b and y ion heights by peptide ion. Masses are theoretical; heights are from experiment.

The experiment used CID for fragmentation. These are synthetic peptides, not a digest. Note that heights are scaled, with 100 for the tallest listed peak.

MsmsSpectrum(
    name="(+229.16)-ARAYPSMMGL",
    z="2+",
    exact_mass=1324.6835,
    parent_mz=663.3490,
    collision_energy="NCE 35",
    peaks=[(189.123,1.0,"y2"),(301.207,2.0,"b1"),(320.164,5.0,"y3"),(394.734,6.0,"b5++"),(438.250,10.0,"b6++"),(451.204,3.0,"y4"),(457.308,6.0,"b2"),(503.771,61.0,"b7++"),(513.249,1.0,"y9++"),(528.346,6.0,"b3"),(538.236,4.0,"y5"),(569.291,88.0,"b8++"),(597.802,100.0,"b9++"),(635.289,29.0,"y6"),(691.409,21.0,"b4"),(788.462,1.0,"b5"),(798.352,6.0,"y7"),(875.494,10.0,"b6"),(1006.534,32.0,"b7"),(1025.491,3.0,"y9"),(1137.575,9.0,"b8"),(1194.596,3.0,"b9")]
)

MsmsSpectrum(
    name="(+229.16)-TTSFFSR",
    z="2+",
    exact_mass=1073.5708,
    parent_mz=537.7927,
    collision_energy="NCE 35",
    peaks=[(175.119,31.0,"y1"),(262.151,5.0,"y2"),(331.218,22.0,"b1"),(409.219,6.0,"y3"),(432.266,11.0,"b2"),(519.298,43.0,"b3"),(556.288,9.0,"y4"),(643.320,19.0,"y5"),(666.366,96.0,"b4"),(744.367,44.0,"y6"),(813.434,100.0,"b5"),(900.466,69.0,"b6")]
)

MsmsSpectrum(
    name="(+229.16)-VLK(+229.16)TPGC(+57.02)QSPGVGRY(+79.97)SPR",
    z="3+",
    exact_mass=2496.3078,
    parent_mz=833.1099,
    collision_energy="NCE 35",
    peaks=[(272.172,20.0,"y2"),(301.620,11.0,"y4++"),(329.239,20.0,"b1"),(359.204,6.0,"y3"),(379.671,2.0,"y5++"),(400.294,15.0,"b3++"),(408.182,5.0,"y6++"),(442.323,13.0,"b2"),(450.818,22.0,"b4++"),(457.716,5.0,"y7++"),(486.227,28.0,"y8++"),(499.344,5.0,"b5++"),(527.855,12.0,"b6++"),(534.753,57.0,"y9++"),(578.269,15.0,"y10++"),(602.233,14.0,"y4"),(607.870,21.0,"b7++"),(642.298,9.0,"y11++"),(671.899,53.0,"b8++"),(715.416,86.0,"b9++"),(722.314,7.0,"y12++"),(750.824,58.0,"y13++"),(758.335,16.0,"y5"),(763.942,22.0,"b10++"),(792.453,50.0,"b11++"),(799.581,100.0,"b3"),(815.356,98.0,"y6"),(841.987,8.0,"b12++"),(849.875,34.0,"y15++"),(870.498,6.0,"b13++"),(900.628,35.0,"b4"),(914.424,8.0,"y7"),(948.548,25.0,"b14++"),(971.446,27.0,"y8"),(997.681,6.0,"b5"),(1028.503,14.0,"y16++"),(1054.703,9.0,"b6"),(1068.499,44.0,"y9"),(1070.063,18.0,"b15++"),(1085.046,60.0,"y17++"),(1113.579,44.0,"b16++"),(1155.531,19.0,"y10"),(1162.105,39.0,"b17++"),(1214.733,5.0,"b7"),(1283.589,3.0,"y11"),(1342.792,12.0,"b8"),(1429.824,19.0,"b9"),(1443.620,3.0,"y12"),(1500.641,6.0,"y13"),(1583.898,2.0,"b11"),(1597.694,7.0,"y14"),(1682.966,2.0,"b12"),(1698.742,4.0,"y15")]
)

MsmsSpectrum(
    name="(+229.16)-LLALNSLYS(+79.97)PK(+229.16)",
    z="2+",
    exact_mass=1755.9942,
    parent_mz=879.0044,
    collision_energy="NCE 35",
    peaks=[(343.254,14.0,"b1"),(376.276,18.0,"y1"),(456.338,15.0,"b2"),(458.741,1.0,"y5++"),(473.328,100.0,"y2"),(527.375,13.0,"b3"),(559.278,2.0,"y7++"),(615.820,4.0,"y8++"),(640.327,17.0,"y3"),(707.881,2.0,"y10++"),(754.502,12.0,"b5"),(803.390,9.0,"y4"),(841.534,13.0,"b6"),(916.474,2.0,"y5"),(954.619,15.0,"b7"),(1003.506,4.0,"y6"),(1117.682,16.0,"b8"),(1230.633,3.0,"y8"),(1284.680,4.0,"b9"),(1301.670,5.0,"y9"),(1381.733,2.0,"b10"),(1414.754,3.0,"y10")]
)

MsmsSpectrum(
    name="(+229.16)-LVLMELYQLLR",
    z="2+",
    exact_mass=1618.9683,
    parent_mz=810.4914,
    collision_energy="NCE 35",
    peaks=[(343.254,58.3,"b1"),(442.323,54.2,"b2"),(529.346,12.5,"y4"),(555.407,41.7,"b3"),(639.368,8.3,"y10++"),(686.447,37.5,"b4"),(692.409,16.7,"y5"),(815.490,33.3,"b5"),(928.574,58.3,"b6"),(934.536,37.5,"y7"),(1065.576,45.8,"y8"),(1091.637,20.8,"b7"),(1178.660,100.0,"y9"),(1219.696,25.0,"b8"),(1277.729,83.3,"y10"),(1332.780,20.8,"b9"),(1445.864,12.5,"b10")]
)

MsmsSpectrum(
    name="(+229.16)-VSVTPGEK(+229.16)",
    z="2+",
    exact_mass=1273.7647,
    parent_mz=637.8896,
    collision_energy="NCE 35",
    peaks=[(329.239,27.0,"b1"),(330.200,7.0,"y4++"),(376.276,32.0,"y1"),(380.724,1.0,"y5++"),(416.271,29.0,"b2"),(473.774,2.0,"y7++"),(505.318,6.0,"y2"),(515.339,37.0,"b3"),(562.340,8.0,"y3"),(616.387,94.0,"b4"),(659.393,100.0,"y4"),(760.440,46.0,"y5"),(770.461,2.0,"b6"),(859.509,14.0,"y6"),(899.504,17.0,"b7"),(946.541,55.0,"y7")]
)

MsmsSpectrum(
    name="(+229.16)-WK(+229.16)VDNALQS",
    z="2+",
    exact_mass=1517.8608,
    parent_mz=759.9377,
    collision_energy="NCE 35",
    peaks=[(416.250,1.0,"b1"),(494.305,44.0,"b4++"),(532.273,2.0,"y5"),(551.326,9.0,"b5++"),(552.317,2.0,"y8++"),(586.845,13.0,"b6++"),(643.387,39.0,"b7++"),(647.299,4.0,"y6"),(707.416,100.0,"b8++"),(773.507,2.0,"b2"),(872.576,2.0,"b3"),(987.603,6.0,"b4"),(1101.646,1.0,"b5"),(1103.626,2.0,"y8"),(1172.683,3.0,"b6"),(1285.767,5.0,"b7")]
)

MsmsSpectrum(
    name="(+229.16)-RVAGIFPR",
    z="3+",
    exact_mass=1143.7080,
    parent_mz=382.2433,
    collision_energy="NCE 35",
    peaks=[(175.119,12.0,"y1"),(193.639,15.0,"b1++"),(210.124,4.0,"y3++"),(243.174,3.0,"b2++"),(266.666,2.0,"y4++"),(272.172,25.0,"y2"),(278.692,4.0,"b3++"),(307.203,13.0,"b4++"),(363.745,29.0,"b5++"),(386.271,2.0,"b1"),(419.240,49.0,"y3"),(437.279,100.0,"b6++"),(485.340,9.0,"b2"),(532.324,10.0,"y4"),(589.346,23.0,"y5"),(613.398,2.0,"b4"),(660.383,8.0,"y6"),(726.482,8.0,"b5"),(759.451,4.0,"y7"),(873.551,3.0,"b6")]
)

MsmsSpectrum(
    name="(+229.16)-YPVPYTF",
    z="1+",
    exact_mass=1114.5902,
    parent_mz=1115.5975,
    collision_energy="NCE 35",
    peaks=[(393.234,32.0,"b1"),(490.286,14.0,"b2"),(527.250,48.0,"y4"),(589.355,100.0,"b3"),(626.318,2.0,"y5"),(686.407,1.0,"b4"),(723.371,45.0,"y6"),(849.471,36.0,"b5"),(950.518,33.0,"b6")]
)

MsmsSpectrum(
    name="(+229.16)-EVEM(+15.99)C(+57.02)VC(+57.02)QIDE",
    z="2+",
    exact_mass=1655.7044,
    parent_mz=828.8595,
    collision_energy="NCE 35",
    peaks=[(376.171,5.7,"y3"),(458.281,5.7,"b2"),(504.230,5.7,"y4"),(587.324,11.4,"b3"),(664.261,37.1,"y5"),(734.359,14.3,"b4"),(763.329,5.7,"y6"),(894.390,8.6,"b5"),(923.360,8.6,"y7"),(993.458,100.0,"b6"),(1070.395,5.7,"y8"),(1153.489,20.0,"b7"),(1199.438,5.7,"y9"),(1281.547,22.9,"b8"),(1394.632,5.7,"b9")]
)

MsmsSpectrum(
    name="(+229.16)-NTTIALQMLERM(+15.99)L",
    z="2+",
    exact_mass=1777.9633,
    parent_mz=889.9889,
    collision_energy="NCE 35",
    peaks=[(546.308,25.0,"b3"),(659.393,25.0,"b4"),(730.430,50.0,"b5"),(750.924,100.0,"b11++"),(824.442,50.0,"b12++"),(843.514,25.0,"b6"),(971.572,25.0,"b7")]
)

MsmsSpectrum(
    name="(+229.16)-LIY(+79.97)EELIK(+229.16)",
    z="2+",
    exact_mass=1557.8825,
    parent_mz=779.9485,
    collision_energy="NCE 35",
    peaks=[(343.254,24.0,"b1"),(376.276,71.0,"y1"),(430.768,1.0,"y5++"),(456.338,21.0,"b2"),(489.360,28.0,"y2"),(552.283,4.0,"y6++"),(602.444,22.0,"y3"),(608.825,3.0,"y7++"),(699.368,17.0,"b3"),(731.486,100.0,"y4"),(828.411,17.0,"b4"),(860.529,11.0,"y5"),(957.453,27.0,"b5"),(1070.537,35.0,"b6"),(1103.559,24.0,"y6"),(1183.621,51.0,"b7"),(1216.643,28.0,"y7")]
)